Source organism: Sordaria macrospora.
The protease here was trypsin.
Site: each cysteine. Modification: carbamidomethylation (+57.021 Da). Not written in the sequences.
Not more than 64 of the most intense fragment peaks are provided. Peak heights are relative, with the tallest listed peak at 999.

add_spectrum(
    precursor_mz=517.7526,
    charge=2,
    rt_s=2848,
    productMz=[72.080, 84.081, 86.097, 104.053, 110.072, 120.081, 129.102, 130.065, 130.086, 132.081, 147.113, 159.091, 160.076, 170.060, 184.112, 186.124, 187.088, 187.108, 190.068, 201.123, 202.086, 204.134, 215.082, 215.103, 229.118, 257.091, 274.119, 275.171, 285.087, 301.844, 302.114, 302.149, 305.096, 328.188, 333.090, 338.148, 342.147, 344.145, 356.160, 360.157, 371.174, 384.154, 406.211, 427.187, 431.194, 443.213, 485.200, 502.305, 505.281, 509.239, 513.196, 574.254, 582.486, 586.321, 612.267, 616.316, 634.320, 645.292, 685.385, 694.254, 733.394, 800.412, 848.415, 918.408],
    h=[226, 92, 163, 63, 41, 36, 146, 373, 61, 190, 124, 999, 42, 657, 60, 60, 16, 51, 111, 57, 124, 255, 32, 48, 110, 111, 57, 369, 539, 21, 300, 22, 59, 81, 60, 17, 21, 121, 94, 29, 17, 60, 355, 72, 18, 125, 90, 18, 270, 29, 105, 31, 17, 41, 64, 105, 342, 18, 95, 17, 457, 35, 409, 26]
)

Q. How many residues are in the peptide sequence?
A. It contains 9 residues.

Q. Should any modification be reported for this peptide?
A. No reportable modification.

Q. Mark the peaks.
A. immonium W 159.091 | y7 733.394 | y8 848.415 | y3 275.171 | y4 406.211 | y6 634.320 | b2 302.114 | y5 505.281 | y2 204.134 | immonium V 72.080 | y1-H2O 129.102 | DVEV internal 443.213 | y1 147.113 | DVE internal 344.145 | VE internal 229.118 | y6-H2O 616.316 | immonium K-NH3 84.081 | VEV internal 328.188 | immonium M 104.053 | y1-NH3 130.086 | y2-H2O 186.124 | a2 274.119 | VE-CO internal 201.123 | y2-NH3 187.108 | DV internal 215.103 | EVM internal 360.157 | prec-NH3++ 509.239 | EVM-H2O internal 342.147 | EVMA internal 431.194

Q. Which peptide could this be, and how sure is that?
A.
1. WDVEVMAGK (99%)